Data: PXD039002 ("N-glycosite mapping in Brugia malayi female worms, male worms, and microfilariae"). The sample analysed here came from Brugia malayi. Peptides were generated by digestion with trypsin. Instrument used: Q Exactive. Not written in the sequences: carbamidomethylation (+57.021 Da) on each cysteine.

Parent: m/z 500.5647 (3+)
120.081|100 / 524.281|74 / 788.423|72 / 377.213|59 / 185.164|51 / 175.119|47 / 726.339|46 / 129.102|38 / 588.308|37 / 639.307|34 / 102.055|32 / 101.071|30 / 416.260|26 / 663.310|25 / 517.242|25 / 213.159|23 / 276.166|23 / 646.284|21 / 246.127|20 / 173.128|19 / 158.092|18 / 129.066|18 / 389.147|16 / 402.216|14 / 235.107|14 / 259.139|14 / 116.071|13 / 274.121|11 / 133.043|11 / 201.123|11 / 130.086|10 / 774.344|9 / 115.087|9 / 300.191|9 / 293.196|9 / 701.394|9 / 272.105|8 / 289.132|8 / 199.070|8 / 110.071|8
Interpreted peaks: 175.119 is y1 +R, 276.166 is y2 +T, 377.213 is y3 +T, 524.281 is y4 +F, 639.307 is y5 +D, 726.339 is y6 +S, 289.132 is b2 +KC, 402.216 is b3 +L, 517.242 is b4 +D, 646.284 is b5 +E, 774.344 is b6 +Q, 158.092 is y1-NH3, 259.139 is y2-NH3, 272.105 is b2-NH3, 246.127 is int. CL-CO, 274.121 is int. CL, 389.147 is int. CLD, 101.071 is imm. Q, 102.055 is imm. E, 120.081 is imm. F, 133.043 is imm. C(cam)
Likeliest peptide: KCLDEQSDFTTR
Chance of being right: 0.99
Molecular formula: C61H98N18O24S
Monoisotopic mass: 1498.6722 Da
Matched intensity: 60%
Stretches of unproven order: K1-C2
Apparently also in the isolation window: VLSIGDGIAR [z=2] - 213.159 is b2, 300.191 is b3, 416.260 is y4, 588.308 is y6, 701.394 is y7, 788.423 is y8